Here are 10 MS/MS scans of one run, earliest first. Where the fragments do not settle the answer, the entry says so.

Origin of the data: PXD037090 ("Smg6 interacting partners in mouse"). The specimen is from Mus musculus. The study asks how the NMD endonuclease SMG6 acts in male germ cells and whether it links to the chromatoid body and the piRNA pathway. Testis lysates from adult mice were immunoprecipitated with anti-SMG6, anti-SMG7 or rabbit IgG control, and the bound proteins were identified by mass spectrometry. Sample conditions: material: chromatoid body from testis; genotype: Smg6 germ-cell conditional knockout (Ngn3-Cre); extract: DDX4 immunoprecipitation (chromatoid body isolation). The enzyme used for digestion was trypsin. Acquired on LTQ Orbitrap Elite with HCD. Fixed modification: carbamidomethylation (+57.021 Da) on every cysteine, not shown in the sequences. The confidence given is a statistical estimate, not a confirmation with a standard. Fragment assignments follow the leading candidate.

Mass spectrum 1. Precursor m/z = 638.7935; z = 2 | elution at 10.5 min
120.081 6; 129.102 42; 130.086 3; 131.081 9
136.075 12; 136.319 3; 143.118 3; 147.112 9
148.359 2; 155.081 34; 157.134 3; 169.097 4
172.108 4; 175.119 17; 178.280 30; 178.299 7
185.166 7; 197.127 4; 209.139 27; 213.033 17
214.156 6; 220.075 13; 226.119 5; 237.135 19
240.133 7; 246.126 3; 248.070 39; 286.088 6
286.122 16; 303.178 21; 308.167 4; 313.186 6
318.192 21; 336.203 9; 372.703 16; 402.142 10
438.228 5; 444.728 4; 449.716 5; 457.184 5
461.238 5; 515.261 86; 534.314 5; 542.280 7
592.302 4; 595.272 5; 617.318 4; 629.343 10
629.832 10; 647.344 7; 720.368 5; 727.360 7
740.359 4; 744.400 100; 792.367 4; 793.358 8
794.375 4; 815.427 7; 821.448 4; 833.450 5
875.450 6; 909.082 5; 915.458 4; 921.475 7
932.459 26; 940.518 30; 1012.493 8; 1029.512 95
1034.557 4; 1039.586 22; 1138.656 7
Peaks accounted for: nothing assigned
Interpretation: no peptide assigned

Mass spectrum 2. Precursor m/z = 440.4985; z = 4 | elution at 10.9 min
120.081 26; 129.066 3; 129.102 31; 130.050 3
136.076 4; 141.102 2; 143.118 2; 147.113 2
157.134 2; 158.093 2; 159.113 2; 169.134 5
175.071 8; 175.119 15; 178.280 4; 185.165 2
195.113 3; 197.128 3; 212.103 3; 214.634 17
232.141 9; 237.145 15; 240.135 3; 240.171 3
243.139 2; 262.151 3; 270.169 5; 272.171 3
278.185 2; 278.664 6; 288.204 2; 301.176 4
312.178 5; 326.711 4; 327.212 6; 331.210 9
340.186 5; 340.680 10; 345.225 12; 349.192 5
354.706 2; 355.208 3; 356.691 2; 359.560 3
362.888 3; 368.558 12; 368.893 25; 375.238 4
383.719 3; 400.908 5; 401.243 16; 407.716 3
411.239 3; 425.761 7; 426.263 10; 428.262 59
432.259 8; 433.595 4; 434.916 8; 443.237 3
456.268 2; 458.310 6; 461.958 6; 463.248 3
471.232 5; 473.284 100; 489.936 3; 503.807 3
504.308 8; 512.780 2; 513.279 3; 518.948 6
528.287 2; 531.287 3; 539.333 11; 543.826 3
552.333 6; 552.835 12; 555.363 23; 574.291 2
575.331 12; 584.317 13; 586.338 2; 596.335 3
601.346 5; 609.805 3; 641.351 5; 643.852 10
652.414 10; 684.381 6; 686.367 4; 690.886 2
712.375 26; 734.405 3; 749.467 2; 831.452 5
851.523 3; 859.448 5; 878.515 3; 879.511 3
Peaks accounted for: nothing assigned
Interpretation: no reliable match

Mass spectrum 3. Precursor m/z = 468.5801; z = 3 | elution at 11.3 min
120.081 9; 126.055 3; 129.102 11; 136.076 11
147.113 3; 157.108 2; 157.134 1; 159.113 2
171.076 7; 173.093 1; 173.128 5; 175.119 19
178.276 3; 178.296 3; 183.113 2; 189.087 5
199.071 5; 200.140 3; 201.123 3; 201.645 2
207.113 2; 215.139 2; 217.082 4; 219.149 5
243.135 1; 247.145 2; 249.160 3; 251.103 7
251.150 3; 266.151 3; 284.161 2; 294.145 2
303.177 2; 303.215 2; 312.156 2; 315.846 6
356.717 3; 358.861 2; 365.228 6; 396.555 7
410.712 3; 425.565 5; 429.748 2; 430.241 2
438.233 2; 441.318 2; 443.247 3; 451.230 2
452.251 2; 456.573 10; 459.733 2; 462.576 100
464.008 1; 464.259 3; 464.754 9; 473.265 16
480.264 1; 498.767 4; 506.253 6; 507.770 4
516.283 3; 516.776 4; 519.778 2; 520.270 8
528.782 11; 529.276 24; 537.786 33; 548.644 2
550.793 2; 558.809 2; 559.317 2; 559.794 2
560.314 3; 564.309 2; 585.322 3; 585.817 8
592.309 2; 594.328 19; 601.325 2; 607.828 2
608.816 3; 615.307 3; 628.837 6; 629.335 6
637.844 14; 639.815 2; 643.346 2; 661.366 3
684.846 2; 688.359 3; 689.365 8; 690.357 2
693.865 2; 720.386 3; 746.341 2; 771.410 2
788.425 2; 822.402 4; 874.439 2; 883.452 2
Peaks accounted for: [(175.119, "y1+ +R"), (365.228, "y5++"), (429.748, "y6++ +E"), (473.265, "y7++ +S"), (537.786, "y8++ +E"), (358.861, "y8+++"), (594.328, "y9++ +I"), (396.555, "y9+++"), (637.844, "y10++ +S"), (425.565, "y10+++"), (217.082, "b2+ +ES"), (550.793, "b9++"), (615.307, "b10++ +E"), (157.108, "y1-H2O+"), (356.717, "y5-NH3++"), (464.259, "y7-H2O++"), (464.754, "y7-NH3++"), (528.782, "y8-H2O++"), (529.276, "y8-NH3++"), (585.322, "y9-H2O++"), (585.817, "y9-NH3++"), (628.837, "y10-H2O++"), (629.335, "y10-NH3++"), (199.071, "b2-H2O+"), (312.156, "b3-H2O+"), (189.087, "a2+"), (462.576, "precursor-H2O+++"), (173.128, "int. SI-CO"), (183.113, "int. SI-H2O"), (201.123, "int. SI"), (215.139, "int. IE-CO"), (243.135, "int. IE")]
Interpretation: ESIESEIRRER (near certain)
Modifications: none; Theoretical neutral mass: 1402.7165 Da

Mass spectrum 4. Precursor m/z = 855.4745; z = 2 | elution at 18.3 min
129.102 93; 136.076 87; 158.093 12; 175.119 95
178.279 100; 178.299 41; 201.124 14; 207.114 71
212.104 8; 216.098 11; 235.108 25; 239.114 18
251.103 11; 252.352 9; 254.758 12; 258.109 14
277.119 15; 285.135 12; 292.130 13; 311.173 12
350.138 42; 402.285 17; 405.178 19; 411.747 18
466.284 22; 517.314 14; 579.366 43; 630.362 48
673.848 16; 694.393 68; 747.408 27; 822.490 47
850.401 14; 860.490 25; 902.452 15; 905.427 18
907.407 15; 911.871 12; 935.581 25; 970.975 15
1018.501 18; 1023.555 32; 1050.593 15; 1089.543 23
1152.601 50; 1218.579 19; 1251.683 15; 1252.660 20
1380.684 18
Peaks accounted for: nothing assigned
Interpretation: not identified

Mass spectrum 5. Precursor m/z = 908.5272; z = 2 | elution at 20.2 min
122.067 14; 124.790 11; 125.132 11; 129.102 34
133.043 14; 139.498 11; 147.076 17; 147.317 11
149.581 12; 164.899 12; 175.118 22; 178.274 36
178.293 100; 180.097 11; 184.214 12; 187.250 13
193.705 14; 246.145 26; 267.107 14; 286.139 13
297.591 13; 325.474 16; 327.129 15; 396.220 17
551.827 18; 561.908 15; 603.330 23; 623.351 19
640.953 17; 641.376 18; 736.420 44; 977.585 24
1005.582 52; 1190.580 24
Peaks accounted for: [(147.076, "y1+ +Q"), (246.145, "y2+ +V"), (641.376, "b6+"), (1005.582, "b10+"), (551.827, "b11++ +P"), (736.420, "b15++"), (977.585, "a10+")]
Interpretation: ATLAQRPAPVPLANAVVQ (very likely)
Modifications: none; Theoretical neutral mass: 1815.0367 Da

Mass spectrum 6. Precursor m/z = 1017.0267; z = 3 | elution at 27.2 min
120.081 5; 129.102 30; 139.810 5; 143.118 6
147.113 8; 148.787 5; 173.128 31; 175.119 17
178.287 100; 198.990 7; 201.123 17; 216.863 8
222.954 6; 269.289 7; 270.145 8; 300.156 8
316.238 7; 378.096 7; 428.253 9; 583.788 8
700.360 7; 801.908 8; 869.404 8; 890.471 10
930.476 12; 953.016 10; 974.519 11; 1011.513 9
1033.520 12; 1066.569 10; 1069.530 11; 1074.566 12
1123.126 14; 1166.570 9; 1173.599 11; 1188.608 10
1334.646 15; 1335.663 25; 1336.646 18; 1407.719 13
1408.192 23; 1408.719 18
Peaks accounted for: nothing assigned
Interpretation: no reliable match

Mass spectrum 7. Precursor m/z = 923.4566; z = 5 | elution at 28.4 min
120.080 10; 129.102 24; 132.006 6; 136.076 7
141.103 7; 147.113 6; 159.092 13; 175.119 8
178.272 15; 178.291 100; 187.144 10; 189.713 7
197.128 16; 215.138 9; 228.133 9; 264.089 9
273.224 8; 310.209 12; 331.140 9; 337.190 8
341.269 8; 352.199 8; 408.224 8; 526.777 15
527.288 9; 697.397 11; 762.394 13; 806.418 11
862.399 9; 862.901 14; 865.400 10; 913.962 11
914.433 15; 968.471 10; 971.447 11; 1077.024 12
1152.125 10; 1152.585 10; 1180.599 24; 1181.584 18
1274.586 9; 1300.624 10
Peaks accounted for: nothing assigned
Interpretation: unknown

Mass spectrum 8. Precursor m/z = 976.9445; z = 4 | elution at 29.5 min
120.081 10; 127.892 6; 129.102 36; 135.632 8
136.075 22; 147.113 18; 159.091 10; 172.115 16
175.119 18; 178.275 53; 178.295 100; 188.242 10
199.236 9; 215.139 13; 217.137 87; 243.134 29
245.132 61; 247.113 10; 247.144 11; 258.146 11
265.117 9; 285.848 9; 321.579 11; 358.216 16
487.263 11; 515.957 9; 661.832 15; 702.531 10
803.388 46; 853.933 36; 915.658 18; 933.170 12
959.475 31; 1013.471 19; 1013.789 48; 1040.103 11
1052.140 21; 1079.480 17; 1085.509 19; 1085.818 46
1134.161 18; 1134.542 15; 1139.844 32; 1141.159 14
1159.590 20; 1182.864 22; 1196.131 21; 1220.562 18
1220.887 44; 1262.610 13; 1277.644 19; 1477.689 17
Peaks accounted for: nothing assigned
Interpretation: none found

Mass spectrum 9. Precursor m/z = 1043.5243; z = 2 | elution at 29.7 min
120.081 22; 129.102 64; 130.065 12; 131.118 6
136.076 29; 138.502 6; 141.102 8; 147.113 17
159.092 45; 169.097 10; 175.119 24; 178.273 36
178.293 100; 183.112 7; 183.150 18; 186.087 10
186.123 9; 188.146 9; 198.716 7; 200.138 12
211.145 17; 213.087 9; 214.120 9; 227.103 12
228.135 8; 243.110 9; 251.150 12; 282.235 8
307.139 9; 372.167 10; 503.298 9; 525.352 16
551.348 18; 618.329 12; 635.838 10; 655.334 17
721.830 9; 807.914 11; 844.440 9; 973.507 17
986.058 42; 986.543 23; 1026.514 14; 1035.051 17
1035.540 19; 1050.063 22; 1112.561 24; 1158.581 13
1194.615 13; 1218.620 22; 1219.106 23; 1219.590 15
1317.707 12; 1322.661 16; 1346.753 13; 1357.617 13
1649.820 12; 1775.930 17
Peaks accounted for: nothing assigned
Interpretation: unassigned

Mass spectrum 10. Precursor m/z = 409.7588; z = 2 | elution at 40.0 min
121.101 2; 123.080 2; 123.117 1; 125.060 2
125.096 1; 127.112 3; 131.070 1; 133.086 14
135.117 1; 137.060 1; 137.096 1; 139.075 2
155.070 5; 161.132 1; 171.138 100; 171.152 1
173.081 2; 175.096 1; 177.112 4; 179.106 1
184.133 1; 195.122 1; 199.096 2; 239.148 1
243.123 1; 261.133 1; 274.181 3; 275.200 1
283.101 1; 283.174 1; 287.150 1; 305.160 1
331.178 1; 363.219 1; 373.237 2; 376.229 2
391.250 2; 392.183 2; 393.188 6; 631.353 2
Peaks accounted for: nothing assigned
Interpretation: unknown